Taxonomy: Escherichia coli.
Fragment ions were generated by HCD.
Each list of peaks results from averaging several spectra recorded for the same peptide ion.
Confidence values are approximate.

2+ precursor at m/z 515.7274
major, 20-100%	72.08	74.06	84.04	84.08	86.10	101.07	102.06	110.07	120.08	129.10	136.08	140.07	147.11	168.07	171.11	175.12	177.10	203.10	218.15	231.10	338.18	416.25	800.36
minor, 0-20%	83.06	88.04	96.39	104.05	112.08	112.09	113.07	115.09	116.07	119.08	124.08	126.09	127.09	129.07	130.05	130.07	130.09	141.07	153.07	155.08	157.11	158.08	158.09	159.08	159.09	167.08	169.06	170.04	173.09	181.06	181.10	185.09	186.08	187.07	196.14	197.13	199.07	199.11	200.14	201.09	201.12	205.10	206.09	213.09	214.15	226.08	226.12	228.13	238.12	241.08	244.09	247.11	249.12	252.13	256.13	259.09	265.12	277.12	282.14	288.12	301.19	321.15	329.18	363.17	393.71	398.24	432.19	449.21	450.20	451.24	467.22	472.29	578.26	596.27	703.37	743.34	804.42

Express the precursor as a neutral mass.
Take the m/z, subtract 1.00728, multiply what remains by 2, and you get 1029.440 Da.

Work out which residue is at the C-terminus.
That is arginine (R).

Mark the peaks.
175.12  y1
338.18  y2
467.22  y3
596.27  y4
743.34  y5
800.36  y6
231.10  b2
288.12  b3
157.11  y1-H2O
158.09  y1-NH3
321.15  y2-NH3
449.21  y3-H2O
578.26  y4-H2O
363.17  y5-H2O++
213.09  b2-H2O
74.06  a1
203.10  a2
84.04  E-H2O immonium
102.06  E immonium
112.09  R-NH3 immonium
120.08  F immonium
136.08  Y immonium

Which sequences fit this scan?
TEGFEEYR (almost certain, 99%)

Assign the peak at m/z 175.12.
The ion y1 gives the peak at m/z 175.12; it corresponds to the last residue (R), charge 1+.

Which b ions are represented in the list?
b2 and b3.

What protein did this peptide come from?
Formate dehydrogenase H (fdhF, P07658), residues 249 to 256.